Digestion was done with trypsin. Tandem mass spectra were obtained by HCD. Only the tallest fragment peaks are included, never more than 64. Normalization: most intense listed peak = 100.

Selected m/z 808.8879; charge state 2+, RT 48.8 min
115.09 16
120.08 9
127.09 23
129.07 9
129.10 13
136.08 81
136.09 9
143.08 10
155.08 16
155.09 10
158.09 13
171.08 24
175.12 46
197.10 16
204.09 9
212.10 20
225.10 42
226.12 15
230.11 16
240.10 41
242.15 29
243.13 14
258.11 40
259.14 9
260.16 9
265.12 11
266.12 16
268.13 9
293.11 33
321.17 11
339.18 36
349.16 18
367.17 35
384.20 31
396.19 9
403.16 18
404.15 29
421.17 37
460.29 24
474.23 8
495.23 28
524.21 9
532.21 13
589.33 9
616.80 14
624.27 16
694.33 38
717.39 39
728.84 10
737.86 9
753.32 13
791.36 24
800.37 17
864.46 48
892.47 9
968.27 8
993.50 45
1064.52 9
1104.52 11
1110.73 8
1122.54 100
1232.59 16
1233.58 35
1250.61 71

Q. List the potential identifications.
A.
#1 AASHQEEFGAEALTR	99%

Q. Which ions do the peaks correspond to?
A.
- 175.12: y1
- 460.29: y4
- 589.33: y5
- 717.39: y7
- 864.46: y8
- 993.50: y9
- 1122.54: y10
- 1250.61: y11
- 694.33: y12++
- 143.08: b2
- 230.11: b3
- 367.17: b4
- 495.23: b5
- 624.27: b6
- 753.32: b7
- 158.09: y1-NH3
- 259.14: y2-NH3
- 1232.59: y11-H2O
- 1233.58: y11-NH3
- 616.80: y11-H2O++
- 728.84: y13-H2O++
- 212.10: b3-H2O
- 349.16: b4-H2O
- 115.09: a2
- 339.18: a4
- 800.37: parent-NH3++
- 129.07: int. GA
- 197.10: int. SH-CO
- 225.10: int. SH
- 240.10: int. QE-H2O
- 258.11: int. QE
- 266.12: int. HQ
- 524.21: int. HQEE
- 120.08: imm. F

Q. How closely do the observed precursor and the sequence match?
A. The theoretical value, m/z 808.8868, yields a relative error of +1.4 ppm.